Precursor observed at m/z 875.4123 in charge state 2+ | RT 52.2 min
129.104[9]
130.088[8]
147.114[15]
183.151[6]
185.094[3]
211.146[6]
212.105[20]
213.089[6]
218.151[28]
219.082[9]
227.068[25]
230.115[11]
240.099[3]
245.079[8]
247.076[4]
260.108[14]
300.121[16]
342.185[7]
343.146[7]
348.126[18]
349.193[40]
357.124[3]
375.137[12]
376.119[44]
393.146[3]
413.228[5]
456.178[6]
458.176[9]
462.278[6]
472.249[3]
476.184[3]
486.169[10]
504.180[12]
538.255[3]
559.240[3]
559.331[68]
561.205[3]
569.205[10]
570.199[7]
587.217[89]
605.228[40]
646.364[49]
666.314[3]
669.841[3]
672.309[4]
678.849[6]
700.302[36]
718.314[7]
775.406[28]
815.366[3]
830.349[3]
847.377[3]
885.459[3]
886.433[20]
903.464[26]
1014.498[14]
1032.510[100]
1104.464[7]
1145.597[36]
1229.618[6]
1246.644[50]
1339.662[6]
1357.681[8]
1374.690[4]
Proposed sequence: (ac)-SDMQTIEQESPIMAK
Conf.: 0.99
Elemental formula: C72H120N18O28S2 | Error: +8.0 ppm | Explained intensity: 89% | Species: Homo sapiens | Neutral mass: 1748.810 Da
Labelled peaks:
* 147.11 = y(1)
* 218.15 = y(2)
* 349.19 = y(3)
* 462.28 = y(4)
* 559.33 = y(5)
* 646.36 = y(6)
* 775.41 = y(7)
* 903.46 = y(8)
* 1032.51 = y(9)
* 1145.60 = y(10)
* 1246.64 = y(11)
* 245.08 = b(2)
* 376.12 = b(3)
* 504.18 = b(4)
* 605.23 = b(5)
* 718.31 = b(6)
* 1104.46 = b(9)
* 129.10 = y(1)-H2O
* 130.09 = y(1)-NH3
* 885.46 = y(8)-H2O
* 886.43 = y(8)-NH3
* 1014.50 = y(9)-H2O
* 1229.62 = y(11)-NH3
* 1357.68 = y(12)-NH3
* 678.85 = y(12)-H2O^2
* 227.07 = b(2)-H2O
* 486.17 = b(4)-H2O
* 587.22 = b(5)-H2O
* 700.30 = b(6)-H2O
* 348.13 = a(3)
* 476.18 = a(4)
* 183.15 = PI-CO internal
* 185.09 = SP internal
* 211.15 = PI internal
* 212.11 = QT-H2O internal
* 219.08 = DM-CO internal
* 230.12 = QT internal
* 247.08 = DM internal
* 260.11 = MQ internal
* 342.19 = PIM internal
* 375.14 = DMQ internal
* 413.23 = PIMA internal

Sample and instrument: The sample was taken from Homo sapiens. Method used for fragmentation: HCD.